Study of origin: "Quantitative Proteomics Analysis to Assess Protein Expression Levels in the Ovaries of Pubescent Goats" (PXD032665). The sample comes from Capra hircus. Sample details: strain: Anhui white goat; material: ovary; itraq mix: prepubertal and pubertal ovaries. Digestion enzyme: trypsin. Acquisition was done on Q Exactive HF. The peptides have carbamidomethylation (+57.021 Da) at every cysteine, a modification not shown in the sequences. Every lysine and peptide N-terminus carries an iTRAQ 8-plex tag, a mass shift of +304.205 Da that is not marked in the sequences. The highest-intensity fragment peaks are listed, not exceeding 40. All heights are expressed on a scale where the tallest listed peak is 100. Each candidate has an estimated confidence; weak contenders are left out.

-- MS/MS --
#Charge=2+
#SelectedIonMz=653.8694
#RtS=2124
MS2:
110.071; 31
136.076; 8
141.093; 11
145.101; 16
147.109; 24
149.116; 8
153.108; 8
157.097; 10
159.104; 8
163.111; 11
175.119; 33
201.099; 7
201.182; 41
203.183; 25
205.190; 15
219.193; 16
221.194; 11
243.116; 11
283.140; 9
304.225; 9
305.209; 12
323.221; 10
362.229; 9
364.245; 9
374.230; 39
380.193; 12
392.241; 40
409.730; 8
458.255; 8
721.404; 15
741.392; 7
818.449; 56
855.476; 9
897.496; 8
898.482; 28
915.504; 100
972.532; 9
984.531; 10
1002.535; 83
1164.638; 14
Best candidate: SPPGQTLFR (confidence 95%)
Modified residues: only the fixed ones; Molecular formula: C52[13C]7H95N16[15N]O16; Error: -8.1 ppm; Explained intensity: 41%; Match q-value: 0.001; Protein's organism: Capra hircus; Measured neutral mass: 1305.724 Da
Peak annotations: 175.119 is y1, 721.404 is y6, 818.449 is y7, 409.730 is y7^2, 915.504 is y8, 458.255 is y8^2, 392.241 is b1, 897.496 is y8-H2O, 898.482 is y8-NH3, 364.245 is a1, 283.140 is internal PGQ, 380.193 is internal PPGQ